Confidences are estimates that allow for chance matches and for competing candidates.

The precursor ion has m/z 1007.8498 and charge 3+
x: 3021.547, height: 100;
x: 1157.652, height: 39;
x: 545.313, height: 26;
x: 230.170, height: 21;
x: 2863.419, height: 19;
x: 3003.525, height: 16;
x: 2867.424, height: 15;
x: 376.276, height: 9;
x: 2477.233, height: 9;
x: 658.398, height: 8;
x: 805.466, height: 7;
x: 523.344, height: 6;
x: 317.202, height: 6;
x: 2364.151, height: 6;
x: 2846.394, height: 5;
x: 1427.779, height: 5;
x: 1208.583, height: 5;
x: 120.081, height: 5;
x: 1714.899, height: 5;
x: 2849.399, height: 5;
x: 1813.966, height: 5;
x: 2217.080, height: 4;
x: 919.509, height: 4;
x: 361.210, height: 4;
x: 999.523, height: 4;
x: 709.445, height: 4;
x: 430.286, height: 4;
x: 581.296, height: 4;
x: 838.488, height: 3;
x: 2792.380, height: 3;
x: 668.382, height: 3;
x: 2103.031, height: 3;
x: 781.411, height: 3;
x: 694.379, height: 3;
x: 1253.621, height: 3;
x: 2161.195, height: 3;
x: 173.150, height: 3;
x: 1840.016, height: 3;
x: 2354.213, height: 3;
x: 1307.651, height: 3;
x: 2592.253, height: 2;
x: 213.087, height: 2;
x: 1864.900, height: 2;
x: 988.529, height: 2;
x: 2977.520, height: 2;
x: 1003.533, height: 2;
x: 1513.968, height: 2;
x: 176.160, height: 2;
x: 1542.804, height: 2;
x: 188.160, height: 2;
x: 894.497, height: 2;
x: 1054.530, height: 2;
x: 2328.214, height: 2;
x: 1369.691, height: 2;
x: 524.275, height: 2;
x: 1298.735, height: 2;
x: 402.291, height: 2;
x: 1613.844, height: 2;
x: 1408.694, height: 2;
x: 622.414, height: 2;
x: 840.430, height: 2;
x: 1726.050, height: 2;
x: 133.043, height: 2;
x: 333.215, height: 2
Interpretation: [TMT6plex]-SLDLFNC[Carbamidomethyl]EVTNLNDYRESVFK[TMT6plex] - firm, 99%
Formula: C128[13C]8H211N31[15N]2O42S
Bonds covered: 15 of 20
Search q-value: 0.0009
Taxon: Homo sapiens
Observed mass: 3020.528 Da
Order taken from the database: C7-E8, N11-D14, Y15-R16
Annotation:
- 120.081: F immonium
- 133.043: C(cam) immonium
- 230.170: intact tag
- 317.202: b1
- 376.276: y1
- 402.291: a2
- 430.286: b2
- 523.344: y2
- 545.313: b3
- 622.414: y3
- 658.398: b4
- 709.445: y4
- 805.466: b5
- 838.488: y5
- 919.509: b6
- 1157.652: y7
- 1208.583: b8
- 1307.651: b9
- 1369.691: y9-NH3
- 1408.694: b10
- 1613.844: y11
- 1714.899: y12
- 1813.966: y13
- 1864.900: b14
- 2103.031: y15
- 2217.080: y16
- 2364.151: y17
- 2477.233: y18
- 2592.253: y19
- 3021.547: precursor

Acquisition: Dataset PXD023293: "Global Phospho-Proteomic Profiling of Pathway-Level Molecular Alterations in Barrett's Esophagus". Sample from Homo sapiens. The peptides result from digestion with trypsin. The data come from Q Exactive HF-X. Charge deconvolution was applied to those fragments whose charge was readable.